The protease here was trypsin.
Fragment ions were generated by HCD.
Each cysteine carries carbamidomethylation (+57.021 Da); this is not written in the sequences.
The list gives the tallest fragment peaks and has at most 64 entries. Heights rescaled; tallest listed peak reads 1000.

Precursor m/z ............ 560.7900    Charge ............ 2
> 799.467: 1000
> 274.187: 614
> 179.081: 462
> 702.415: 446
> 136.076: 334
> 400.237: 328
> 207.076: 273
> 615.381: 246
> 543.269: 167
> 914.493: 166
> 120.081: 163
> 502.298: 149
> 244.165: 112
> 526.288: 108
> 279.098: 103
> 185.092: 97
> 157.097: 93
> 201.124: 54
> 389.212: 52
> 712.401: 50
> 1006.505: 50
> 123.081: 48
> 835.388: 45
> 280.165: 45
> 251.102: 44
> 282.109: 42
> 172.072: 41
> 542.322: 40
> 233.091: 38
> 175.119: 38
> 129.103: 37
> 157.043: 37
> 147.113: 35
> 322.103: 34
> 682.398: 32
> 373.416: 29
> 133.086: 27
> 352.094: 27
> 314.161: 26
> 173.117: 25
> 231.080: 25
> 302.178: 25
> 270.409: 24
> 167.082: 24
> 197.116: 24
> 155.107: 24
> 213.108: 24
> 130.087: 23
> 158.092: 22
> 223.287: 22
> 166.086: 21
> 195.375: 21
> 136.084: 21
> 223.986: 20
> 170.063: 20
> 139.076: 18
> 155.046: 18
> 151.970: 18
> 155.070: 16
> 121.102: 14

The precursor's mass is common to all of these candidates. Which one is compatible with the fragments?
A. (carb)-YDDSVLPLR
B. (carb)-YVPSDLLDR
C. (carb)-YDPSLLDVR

Choice C, (carb)-YDPSLLDVR. Matched ions (b and y): 6 for A, 3 for B and 11 for C.

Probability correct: 99%
Ions assigned: 799.467 [y7], 274.187 [y2], 179.081 [a1], 702.415 [y6], 136.076 [Y immonium], 400.237 [y7²⁺], 207.076 [b1], 615.381 [y5], 914.493 [y8], 502.298 [y4], 526.288 [internal PSLLD], 185.092 [internal PS], 157.097 [internal PS-CO], 201.124 [internal SL], 389.212 [y3], 175.119 [y1], 322.103 [b2], 167.082 [internal PS-H2O], 158.092 [y1-NH3]